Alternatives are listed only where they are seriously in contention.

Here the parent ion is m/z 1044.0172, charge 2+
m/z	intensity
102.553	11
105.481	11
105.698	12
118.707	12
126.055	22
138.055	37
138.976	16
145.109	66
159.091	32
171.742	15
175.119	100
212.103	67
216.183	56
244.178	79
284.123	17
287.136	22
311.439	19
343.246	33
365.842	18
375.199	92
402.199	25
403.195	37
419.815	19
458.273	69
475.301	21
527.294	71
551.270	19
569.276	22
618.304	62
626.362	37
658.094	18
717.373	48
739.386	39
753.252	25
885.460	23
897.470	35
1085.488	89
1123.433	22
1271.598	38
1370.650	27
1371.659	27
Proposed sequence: [iTRAQ4plex]-VVDC[Carbamidomethyl]VVSVPSFYTDAER, confident, 99%
Mods: an iTRAQ 4-plex tag on the N-terminus and carbamidomethylation on C4; Calculated mass: 2086.0163 Da; Explained intensity: 55%; Bond coverage: 9 of 16; From protein: Heat shock 70 kDa protein 4 (Hspa4, Q61316); Protein positions: 137-153; Neutral mass: 2086.020 Da; Residues the ladder does not order: S7-V8, P9-D14, A15-E16
Fragment matches: cleaved tag 145.109 | y1 175.119 | a1 216.183 | b1 244.178 | y2-NH3 287.136 | b2 343.246 | y3 375.199 | b3 458.273 | b4 618.304 | b5 717.373 | b7-H2O 885.460 | y9 1085.488 | y11 1271.598 | y12 1370.650 | y12 isotope 1371.659

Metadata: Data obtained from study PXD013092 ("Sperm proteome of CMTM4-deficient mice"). Sample species: Mus musculus. Recorded for this sample: material: sperm; itraq mix: Cmtm4 knockout and wild type. The sample was digested using trypsin. These spectra were measured on Q Exactive.